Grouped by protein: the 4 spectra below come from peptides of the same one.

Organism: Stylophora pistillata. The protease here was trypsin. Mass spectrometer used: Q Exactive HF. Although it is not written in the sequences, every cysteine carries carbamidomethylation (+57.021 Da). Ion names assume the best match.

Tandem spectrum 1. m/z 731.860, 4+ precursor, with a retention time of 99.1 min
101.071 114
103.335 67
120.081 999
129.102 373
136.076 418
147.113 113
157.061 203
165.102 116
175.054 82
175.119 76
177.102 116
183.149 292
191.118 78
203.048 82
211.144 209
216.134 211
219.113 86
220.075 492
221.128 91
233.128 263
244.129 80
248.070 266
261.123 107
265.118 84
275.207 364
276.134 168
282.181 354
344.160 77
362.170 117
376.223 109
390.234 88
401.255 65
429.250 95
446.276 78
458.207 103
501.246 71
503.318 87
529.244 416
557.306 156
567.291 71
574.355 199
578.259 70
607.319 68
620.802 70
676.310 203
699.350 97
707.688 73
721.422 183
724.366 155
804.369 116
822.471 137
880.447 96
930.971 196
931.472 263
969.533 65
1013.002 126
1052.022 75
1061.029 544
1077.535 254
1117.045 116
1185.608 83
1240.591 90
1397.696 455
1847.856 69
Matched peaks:
147.113,y1 +K
275.207,y2 +K
390.234,y3 +D
503.318,y4 +I
574.355,y5 +A
721.422,y6 +F
822.471,y7 +T
969.533,y8 +F
1185.608,y10 +SE
1397.696,y12 +PD
699.350,y12^2
880.447,y15^2 +FSK
930.971,y16^2 +T
1061.029,y18^2 +PY
707.688,y18^3
248.070,b2 +CS
458.207,b4 +PL
529.244,b5 +A
676.310,b6 +F
804.369,b7 +Q
129.102,y1-H2O
1052.022,y18-H2O^2
220.075,a2
501.246,a5
183.149,internal-PL-CO
191.118,internal-AF-CO
211.144,internal-PL
216.134,internal-SK
219.113,internal-AF
233.128,internal-PY-CO
244.129,internal-DK
261.123,internal-PY
265.118,internal-YT
276.134,internal-FQ
282.181,internal-PLA
344.160,internal-PYT-H2O
362.170,internal-PYT
429.250,internal-PLAF
557.306,internal-PLAFQ
724.366,internal-PYTFSK
101.071,Imm-Q
120.081,Imm-F
136.076,Imm-Y
931.472,y16^2+i
Sequences that fit:
  CSPLAFQPYTFSKPDSEFTFAIDKK	99%

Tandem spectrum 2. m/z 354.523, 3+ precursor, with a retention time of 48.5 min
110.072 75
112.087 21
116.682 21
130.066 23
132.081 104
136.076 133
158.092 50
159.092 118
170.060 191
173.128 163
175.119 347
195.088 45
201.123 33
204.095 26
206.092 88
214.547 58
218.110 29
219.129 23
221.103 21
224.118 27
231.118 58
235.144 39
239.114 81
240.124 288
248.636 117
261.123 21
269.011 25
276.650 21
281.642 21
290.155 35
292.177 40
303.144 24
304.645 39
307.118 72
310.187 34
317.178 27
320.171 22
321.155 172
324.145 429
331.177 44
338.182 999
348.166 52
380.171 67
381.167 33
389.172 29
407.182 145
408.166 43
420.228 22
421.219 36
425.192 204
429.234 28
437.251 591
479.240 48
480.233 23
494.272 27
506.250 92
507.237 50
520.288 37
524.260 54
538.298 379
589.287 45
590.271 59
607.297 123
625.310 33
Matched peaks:
175.119,y1 +R
338.182,y2 +Y
437.251,y3 +V
219.129,y3^2
538.298,y4 +T
324.145,b2 +WH
425.192,b3 +T
524.260,b4 +V
625.310,b5 +T
158.092,y1-NH3
320.171,y2-H2O
321.155,y2-NH3
420.228,y3-NH3
520.288,y4-H2O
429.234,y7-H2O^2
407.182,b3-H2O
204.095,b3-H2O^2
506.250,b4-H2O
607.297,b5-H2O
173.128,internal-TV-CO
201.123,internal-TV
221.103,internal-HT-H2O
239.114,internal-HT
110.072,Imm-H
112.087,Imm-R-NH3
136.076,Imm-Y
159.092,Imm-W
Sequences that fit:
  WHTVTVYR	99%

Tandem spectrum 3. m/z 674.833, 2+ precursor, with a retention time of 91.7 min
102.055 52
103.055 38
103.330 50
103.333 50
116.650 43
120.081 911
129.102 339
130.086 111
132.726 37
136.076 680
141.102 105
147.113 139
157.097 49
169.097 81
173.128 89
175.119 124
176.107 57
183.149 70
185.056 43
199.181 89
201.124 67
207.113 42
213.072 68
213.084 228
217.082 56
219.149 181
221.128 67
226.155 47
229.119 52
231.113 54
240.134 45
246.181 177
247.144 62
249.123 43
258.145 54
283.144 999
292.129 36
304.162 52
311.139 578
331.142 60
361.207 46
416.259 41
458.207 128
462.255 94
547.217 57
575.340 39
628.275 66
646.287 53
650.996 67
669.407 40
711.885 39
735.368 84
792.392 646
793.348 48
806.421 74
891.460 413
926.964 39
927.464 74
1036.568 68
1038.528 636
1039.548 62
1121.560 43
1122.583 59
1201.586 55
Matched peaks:
147.113,y1 +K
246.181,y2 +V
361.207,y3 +D
462.255,y4 +T
575.340,y5 +L
735.368,y6 +C
792.392,y7 +G
891.460,y8 +V
1038.528,y9 +F
1201.586,y10 +Y
311.139,b2 +FY
458.207,b3 +F
129.102,y1-H2O
130.086,y1-NH3
283.144,a2
157.097,internal-VG
217.082,internal-TD
219.149,internal-FV-CO
247.144,internal-FV
331.142,internal-GCL
120.081,Imm-F
136.076,Imm-Y
Sequences that fit:
  FYFVGCLTDVK	99%

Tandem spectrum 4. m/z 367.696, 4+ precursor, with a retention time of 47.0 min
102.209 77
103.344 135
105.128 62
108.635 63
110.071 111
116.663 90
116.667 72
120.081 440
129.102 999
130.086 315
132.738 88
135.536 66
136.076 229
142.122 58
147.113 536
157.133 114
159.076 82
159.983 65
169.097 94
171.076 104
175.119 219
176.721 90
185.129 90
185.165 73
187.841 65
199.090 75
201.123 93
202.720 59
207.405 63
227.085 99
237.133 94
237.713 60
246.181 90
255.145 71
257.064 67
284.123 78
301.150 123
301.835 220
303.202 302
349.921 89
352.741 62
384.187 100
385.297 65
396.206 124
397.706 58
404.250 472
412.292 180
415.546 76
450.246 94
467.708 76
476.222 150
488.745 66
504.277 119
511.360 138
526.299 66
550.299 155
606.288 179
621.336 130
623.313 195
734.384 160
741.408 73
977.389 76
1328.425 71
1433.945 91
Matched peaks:
147.113,y1 +K
246.181,y2 +V
303.202,y3 +G
404.250,y4 +T
301.150,b3 +KGD
606.288,b6 +TGF
734.384,b7 +K
396.206,b8^2 +G
476.222,b9^2 +C
129.102,y1-H2O
130.086,y1-NH3
169.097,b2-NH3
284.123,b3-NH3
384.187,b4-H2O
467.708,b9-NH3^2
120.081,Imm-F
Sequences that fit:
  KGDTGFKGCLTGVK	99%

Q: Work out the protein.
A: Contactin-associated protein-like 2 (Cntnap2, A0A2B4SVV2).

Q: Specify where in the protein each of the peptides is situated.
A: FYFVGCLTDVK (172-182), CSPLAFQPYTFSKPDSEFTFAIDKK (214-238), WHTVTVYR (719-726), KGDTGFKGCLTGVK (979-992).

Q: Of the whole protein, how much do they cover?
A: Covered: 58 of 1145 residues = 5%.